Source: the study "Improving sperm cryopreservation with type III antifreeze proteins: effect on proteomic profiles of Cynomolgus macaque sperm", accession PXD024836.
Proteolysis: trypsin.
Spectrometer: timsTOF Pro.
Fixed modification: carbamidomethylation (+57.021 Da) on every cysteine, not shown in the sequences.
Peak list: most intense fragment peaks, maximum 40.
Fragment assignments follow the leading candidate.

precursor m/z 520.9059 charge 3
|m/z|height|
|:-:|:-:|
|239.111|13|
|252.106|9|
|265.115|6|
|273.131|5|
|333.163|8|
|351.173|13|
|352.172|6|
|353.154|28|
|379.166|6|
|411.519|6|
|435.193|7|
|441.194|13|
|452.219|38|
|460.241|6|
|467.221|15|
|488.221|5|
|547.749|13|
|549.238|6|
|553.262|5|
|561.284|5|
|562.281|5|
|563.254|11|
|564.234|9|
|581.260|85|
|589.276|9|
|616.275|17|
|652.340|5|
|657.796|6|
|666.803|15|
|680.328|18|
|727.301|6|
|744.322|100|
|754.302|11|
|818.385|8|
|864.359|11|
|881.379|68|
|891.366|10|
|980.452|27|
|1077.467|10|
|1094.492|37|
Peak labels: {"int. TH": 239.111, "int. HN": 252.106, "int. HNV": 351.173, "int. THN": 353.154, "y3-NH3": 435.193, "y6 2+": 441.194, "y3": 452.219, "b4": 467.221, "y8 2+": 547.749, "b5-H2O": 563.254, "b5-NH3": 564.234, "b5": 581.260, "y9 2+": 616.275, "y10-H2O 2+": 657.796, "y10 2+": 666.803, "b6": 680.328, "y5-NH3": 727.301, "y5": 744.322, "y6-NH3": 864.359, "y6": 881.379, "b8": 980.452, "y8-NH3": 1077.467, "y8": 1094.492}
Top hit: DITHNVHYENYR
Conf.: almost certain, 99%
Alternative assignments: -
PTMs: none | Molecular formula: C68H97N21O22 | Calculated mass: 1559.7117 Da | Explained intensity: 83% | Bond coverage: 8 of 11 | Neutral mass: 1559.696 Da | Residues whose order the peaks leave open: D1-I2, N10-R12